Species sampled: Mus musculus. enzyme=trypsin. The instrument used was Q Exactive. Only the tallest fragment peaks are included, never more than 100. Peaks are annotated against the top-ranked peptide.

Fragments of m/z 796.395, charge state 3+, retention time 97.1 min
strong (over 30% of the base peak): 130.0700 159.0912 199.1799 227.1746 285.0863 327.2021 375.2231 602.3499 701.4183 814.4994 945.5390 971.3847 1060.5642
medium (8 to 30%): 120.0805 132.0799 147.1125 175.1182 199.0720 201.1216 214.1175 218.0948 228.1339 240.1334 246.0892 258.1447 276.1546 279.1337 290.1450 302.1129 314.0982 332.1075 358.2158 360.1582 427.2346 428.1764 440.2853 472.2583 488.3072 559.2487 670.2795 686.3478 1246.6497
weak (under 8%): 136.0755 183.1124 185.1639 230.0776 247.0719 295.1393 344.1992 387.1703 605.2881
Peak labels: 159.09 is imm W, 701.42 is y6, 814.50 is y7, 227.17 is b2, 602.35 is y5, 1060.56 is y9, 945.54 is y8, 199.18 is a2, 327.20 is int. LVN, 130.07 is y2-NH3 2+, 375.22 is y3, 276.15 is y2, 302.11 is int. WD, 472.26 is b4, 147.11 is y1, 258.14 is y2-H2O, 428.18 is int. PTND, 1246.65 is y10, 246.09 is int. MN, 488.31 is y4, 228.13 is int. NI, 214.12 is int. VN, 358.22 is b3, 440.29 is int. LVNI, 360.16 is int. DML, 218.09 is int. MN-CO, 247.07 is int. DM, 344.20 is int. MLV, 230.08 is int. ND
Candidates:
- LLMNPTNDGGQWDMLVNIVEK [high, 99%]
Elemental formula: C104H167N27O33S2; Calculated monoisotopic mass: 2386.1661 Da; Share of listed intensity explained: 77%; Protein: Bleomycin hydrolase (Blmh, Q8R016); Residues: 136-156